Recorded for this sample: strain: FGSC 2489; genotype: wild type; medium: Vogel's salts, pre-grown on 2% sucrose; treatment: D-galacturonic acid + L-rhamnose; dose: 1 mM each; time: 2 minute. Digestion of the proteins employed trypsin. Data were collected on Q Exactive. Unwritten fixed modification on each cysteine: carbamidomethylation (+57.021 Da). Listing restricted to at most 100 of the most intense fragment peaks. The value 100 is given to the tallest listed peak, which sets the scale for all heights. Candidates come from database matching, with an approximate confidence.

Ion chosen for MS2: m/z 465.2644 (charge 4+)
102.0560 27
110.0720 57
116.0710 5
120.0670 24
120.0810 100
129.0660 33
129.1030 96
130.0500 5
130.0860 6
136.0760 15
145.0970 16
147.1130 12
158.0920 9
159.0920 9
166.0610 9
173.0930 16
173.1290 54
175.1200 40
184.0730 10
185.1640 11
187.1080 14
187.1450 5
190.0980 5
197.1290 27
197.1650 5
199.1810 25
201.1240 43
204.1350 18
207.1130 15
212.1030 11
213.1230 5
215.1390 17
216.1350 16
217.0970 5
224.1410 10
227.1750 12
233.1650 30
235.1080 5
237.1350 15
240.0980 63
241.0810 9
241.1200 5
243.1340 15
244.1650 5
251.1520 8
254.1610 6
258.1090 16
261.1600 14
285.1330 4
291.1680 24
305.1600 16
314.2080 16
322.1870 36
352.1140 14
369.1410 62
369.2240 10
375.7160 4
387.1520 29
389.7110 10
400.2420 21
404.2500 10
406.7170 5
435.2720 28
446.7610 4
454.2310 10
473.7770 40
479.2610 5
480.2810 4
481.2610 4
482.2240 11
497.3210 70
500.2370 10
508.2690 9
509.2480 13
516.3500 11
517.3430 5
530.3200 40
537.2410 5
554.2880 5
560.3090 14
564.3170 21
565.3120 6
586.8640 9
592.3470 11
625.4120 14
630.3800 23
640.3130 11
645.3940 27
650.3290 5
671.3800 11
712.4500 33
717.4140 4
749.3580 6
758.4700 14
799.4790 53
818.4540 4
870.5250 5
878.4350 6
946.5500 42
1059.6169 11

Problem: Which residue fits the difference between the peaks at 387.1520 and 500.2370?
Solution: The observed gap, 113.0850, agrees with the residue mass of leucine or isoleucine (L/I), 113.0841.

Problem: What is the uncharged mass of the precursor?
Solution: M = (m/z − 1.00728) × 4 = 1857.028 Da.

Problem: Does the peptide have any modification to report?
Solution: No, nothing to report.

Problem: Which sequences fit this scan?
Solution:
- EQEIVSLLFSSKPRPK, confident, 99%

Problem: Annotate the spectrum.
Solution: 102.0560 -> a1 | 120.0810 -> immonium F | 129.1030 -> y1-H2O | 130.0860 -> y1-NH3 | 147.1130 -> y1 | 240.0980 -> b2-H2O | 241.0810 -> b2-NH3 | 244.1650 -> y2 | 258.1090 -> b2 | 314.2080 -> SLL internal | 369.1410 -> b3-H2O | 387.1520 -> b3 | 400.2420 -> y7(2+) | 473.7770 -> y8(2+) | 482.2240 -> b4-H2O | 497.3210 -> y4 | 500.2370 -> b4 | 530.3200 -> y9(2+) | 586.8640 -> y10(2+) | 625.4120 -> y5 | 630.3800 -> y11(2+) | 712.4500 -> y6 | 799.4790 -> y7 | 946.5500 -> y8

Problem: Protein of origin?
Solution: DNA-directed RNA polymerase subunit (NCU01638, F5HFM2), residues 353 to 368.

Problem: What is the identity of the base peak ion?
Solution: m/z 120.0810 is labelled immonium F, which refers to the immonium ion of phenylalanine.

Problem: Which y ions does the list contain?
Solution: y1, y2, y4, y5, y6, y7, y8, y9, y10 and y11.